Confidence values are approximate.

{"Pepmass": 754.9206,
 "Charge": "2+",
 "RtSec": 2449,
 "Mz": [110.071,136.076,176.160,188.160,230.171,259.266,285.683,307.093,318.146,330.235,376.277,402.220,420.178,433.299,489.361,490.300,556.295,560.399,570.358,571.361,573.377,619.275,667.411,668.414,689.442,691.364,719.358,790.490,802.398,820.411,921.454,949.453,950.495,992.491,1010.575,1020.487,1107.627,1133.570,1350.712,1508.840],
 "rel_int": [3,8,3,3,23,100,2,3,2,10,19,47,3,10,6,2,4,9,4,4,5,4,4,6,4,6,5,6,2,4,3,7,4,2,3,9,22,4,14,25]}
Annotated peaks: [(136.076, "imm Y"), (230.171, "cleaved tag"), (318.146, "internal-PGY"), (376.277, "y1"), (402.220, "b2"), (489.361, "y2"), (556.295, "b4"), (560.399, "y3"), (619.275, "internal-PGYTEA"), (689.442, "y4"), (691.364, "a5"), (719.358, "b5"), (790.490, "y5"), (802.398, "b6-H2O"), (820.411, "b6"), (921.454, "a7"), (949.453, "b7"), (992.491, "a8"), (1010.575, "y7"), (1020.487, "b8"), (1107.627, "y8"), (1133.570, "b9"), (1508.840, "precursor")]
Putative peptide: [TMT6plex]-GDPGYTEAIK[TMT6plex]
Est. probability: 0.99
Modified residues: a TMT 6/10/11-plex tag on the N-terminus and a TMT 6/10/11-plex tag on K10 | Mass error: -1.4 ppm | Explained intensity: 56% | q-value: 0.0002 | Protein match: Uncharacterized FAD-linked oxidoreductase YvdP (yvdP, O06997) | Protein positions: 14-23 | Species: Bacillus subtilis | Precursor neutral mass: 1507.827 Da

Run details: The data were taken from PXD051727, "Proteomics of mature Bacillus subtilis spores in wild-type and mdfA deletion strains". The biological material was derived from Bacillus subtilis PY79. Sample details: strain: PY79; material: mature spores; extract: high pH reversed-phase peptide fraction; fraction: 1. The digestion used trypsin. Measurements were performed with Orbitrap Fusion as the instrument.